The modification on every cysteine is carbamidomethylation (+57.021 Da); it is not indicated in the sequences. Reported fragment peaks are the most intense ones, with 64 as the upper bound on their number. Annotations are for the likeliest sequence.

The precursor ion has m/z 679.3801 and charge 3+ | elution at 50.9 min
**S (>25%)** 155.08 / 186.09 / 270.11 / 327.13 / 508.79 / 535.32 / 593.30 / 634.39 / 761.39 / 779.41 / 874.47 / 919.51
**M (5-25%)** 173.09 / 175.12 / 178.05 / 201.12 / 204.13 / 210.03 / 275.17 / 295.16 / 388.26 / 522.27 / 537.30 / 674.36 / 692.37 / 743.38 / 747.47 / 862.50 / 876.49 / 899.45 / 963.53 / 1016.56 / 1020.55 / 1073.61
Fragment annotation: y2 +GK = 204.13, y3 +A = 275.17, y4 +L = 388.26, y5 +F = 535.32, y6 +V = 634.39, y7 +I = 747.47, y8 +D = 862.50, y9 +G = 919.51, y10 +P = 1016.56, y10 2+ = 508.79, y11 +G = 1073.61, y11 2+ = 537.30, b5 = 522.27, b6 +A = 593.30, b7 +V = 692.37, b8 +S = 779.41, b10 +LA = 963.53, b11 +G = 1020.55, b7-H2O = 674.36, b8-H2O = 761.39, b9-H2O = 874.47, a2 = 173.09, internal-GP = 155.08, internal-SL = 201.12, internal-PGD = 270.11, internal-GPGD = 327.13
Peptide call: EAIAHAVSLAGPGDIVFLAGK (confidence 99%)
Formula: C93H150N24O27
Error: +4.0 ppm
Bond coverage: 14 of 20
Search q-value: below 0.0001
Organism: Amycolatopsis mediterranei
Neutral mass: 2035.118 Da
Stretches of unproven order: E1-H5, L9-A10, G20-K21

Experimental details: Source species: Amycolatopsis mediterranei S699. Cells lysed in SDS/DTT buffer with heat-freeze cycles and bead beating, acetone/TCA precipitation, trypsin digestion (in-solution or in-gel), nanoLC C18 reversed-phase with data-dependent MS/MS on an Orbitrap. The peptides come from proteins digested with trypsin. Analysis was carried out on Q Exactive.